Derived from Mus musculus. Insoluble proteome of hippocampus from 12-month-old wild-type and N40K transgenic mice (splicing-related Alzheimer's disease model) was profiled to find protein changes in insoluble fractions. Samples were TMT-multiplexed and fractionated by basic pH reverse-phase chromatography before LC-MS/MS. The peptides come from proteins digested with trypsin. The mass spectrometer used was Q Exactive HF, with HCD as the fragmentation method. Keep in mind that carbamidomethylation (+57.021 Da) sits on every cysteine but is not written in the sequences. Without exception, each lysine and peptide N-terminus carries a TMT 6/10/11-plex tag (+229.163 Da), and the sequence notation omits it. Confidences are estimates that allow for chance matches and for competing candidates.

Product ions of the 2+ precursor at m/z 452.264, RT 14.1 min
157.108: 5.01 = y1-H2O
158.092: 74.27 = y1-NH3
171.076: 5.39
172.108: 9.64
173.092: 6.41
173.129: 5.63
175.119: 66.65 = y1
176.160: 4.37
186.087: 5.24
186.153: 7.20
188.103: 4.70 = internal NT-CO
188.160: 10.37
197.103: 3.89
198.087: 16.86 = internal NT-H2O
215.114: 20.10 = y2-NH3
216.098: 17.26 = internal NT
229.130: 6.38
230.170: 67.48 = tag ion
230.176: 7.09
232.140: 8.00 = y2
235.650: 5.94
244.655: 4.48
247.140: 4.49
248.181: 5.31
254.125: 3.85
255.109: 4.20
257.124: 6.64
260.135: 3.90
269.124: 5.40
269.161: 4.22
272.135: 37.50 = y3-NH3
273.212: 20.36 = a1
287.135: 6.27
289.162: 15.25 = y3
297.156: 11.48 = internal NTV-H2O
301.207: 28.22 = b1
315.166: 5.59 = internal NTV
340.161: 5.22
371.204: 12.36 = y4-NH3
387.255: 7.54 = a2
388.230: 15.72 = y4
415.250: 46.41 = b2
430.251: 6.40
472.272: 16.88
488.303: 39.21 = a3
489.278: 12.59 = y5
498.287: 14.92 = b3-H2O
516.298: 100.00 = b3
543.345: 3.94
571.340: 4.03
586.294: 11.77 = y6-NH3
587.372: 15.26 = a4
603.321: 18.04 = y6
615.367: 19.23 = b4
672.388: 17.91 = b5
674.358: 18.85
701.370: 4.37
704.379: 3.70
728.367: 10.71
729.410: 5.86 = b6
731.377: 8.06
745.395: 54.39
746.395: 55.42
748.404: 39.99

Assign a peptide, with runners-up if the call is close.
ANTVGGR
Match confidence: 99%